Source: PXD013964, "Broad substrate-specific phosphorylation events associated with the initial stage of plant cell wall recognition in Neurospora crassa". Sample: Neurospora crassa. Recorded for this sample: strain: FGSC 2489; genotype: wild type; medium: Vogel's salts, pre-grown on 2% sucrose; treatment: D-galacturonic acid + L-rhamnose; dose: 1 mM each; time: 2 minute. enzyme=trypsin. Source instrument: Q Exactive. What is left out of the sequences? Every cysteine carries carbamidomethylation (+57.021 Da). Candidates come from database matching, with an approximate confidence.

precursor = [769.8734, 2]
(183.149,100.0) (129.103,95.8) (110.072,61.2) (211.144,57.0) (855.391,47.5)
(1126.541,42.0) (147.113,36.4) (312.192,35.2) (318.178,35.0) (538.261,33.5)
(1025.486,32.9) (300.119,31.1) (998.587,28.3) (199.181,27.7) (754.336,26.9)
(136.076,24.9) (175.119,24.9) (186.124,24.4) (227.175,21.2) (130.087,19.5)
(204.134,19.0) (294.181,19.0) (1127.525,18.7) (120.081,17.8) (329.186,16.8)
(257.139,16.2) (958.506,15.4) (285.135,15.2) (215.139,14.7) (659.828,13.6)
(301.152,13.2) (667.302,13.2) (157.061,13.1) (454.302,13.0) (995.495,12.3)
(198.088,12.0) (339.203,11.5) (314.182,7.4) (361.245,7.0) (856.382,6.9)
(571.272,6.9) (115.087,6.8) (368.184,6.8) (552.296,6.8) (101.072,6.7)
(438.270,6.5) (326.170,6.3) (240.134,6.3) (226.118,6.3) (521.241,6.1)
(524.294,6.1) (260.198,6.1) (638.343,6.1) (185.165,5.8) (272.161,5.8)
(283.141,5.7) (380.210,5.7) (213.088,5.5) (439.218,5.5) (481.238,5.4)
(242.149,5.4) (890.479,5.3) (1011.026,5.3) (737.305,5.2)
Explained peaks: 147.113 -> y1 +K, 204.134 -> y2 +G, 318.178 -> y3 +N, 481.238 -> y4 +Y, 538.261 -> y5 +G, 667.302 -> y6 +E, 754.336 -> y7 +S, 855.391 -> y8 +T, 1025.486 -> y10 +GL, 1126.541 -> y11 +T, 300.119 -> b3 +SDP, 571.272 -> b6 +LTG, 129.103 -> y1-H2O, 130.087 -> y1-NH3, 186.124 -> y2-H2O, 301.152 -> y3-NH3, 521.241 -> y5-NH3, 737.305 -> y7-NH3, 659.828 -> y13-H2O^2+, 272.161 -> int. LTG, 294.181 -> int. PLT-H2O, 312.192 -> int. PLT, 326.170 -> int. DPL, 136.076 -> Y immonium
Candidate peptides:
* SDPLTGLTSEGYNGK - very high, 99%
Mods: none | Chemical formula: C65H103N17O26 | Share of listed intensity explained: 49% | Bond coverage: 12 of 14 | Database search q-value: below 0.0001 | Protein: Cytochrome c oxidase subunit 5, mitochondrial (cya-4, P06810) | Taxon: Neurospora crassa